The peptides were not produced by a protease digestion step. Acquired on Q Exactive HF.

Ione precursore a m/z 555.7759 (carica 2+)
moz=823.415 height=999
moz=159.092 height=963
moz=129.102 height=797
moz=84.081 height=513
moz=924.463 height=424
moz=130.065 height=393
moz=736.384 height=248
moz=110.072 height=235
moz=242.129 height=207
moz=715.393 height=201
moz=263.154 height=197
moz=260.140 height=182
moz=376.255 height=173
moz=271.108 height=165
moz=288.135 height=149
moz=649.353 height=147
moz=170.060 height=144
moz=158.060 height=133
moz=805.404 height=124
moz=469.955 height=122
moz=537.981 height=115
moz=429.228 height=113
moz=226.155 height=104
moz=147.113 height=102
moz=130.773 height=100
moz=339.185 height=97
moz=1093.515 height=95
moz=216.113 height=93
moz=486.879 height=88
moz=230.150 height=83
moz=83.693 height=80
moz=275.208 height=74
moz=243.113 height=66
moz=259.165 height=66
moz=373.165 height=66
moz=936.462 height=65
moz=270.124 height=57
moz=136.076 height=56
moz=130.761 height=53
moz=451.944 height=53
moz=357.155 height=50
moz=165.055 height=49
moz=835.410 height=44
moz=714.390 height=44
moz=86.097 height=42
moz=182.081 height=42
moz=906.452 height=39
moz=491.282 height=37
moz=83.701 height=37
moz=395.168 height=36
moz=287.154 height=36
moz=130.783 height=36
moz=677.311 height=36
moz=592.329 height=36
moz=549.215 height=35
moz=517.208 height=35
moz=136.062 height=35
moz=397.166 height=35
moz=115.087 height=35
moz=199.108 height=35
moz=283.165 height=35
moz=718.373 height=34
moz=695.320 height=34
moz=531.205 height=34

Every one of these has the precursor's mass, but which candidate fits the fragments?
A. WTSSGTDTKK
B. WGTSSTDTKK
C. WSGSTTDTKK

It is A, WTSSGTDTKK. For the b and y ions, the match counts are 10 for A, 6 for B and 6 for C.

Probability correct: 99%
Fragment assignments: y1 +K at 147.113 | y2 +K at 275.208 | y3 +T at 376.255 | y4 +D at 491.282 | y5 +T at 592.329 | y6 +G at 649.353 | y7 +S at 736.384 | y8 +S at 823.415 | y9 +T at 924.463 | b2 +WT at 288.135 | y1-18 at 129.102 | y7-18 at 718.373 | y8-18 at 805.404 | y9-18 at 906.452 | b2-18 at 270.124 | b3-18 at 357.155 | a2 at 260.140 | internal-TK at 230.150 | imm. K-17 at 84.081 | imm. W at 159.092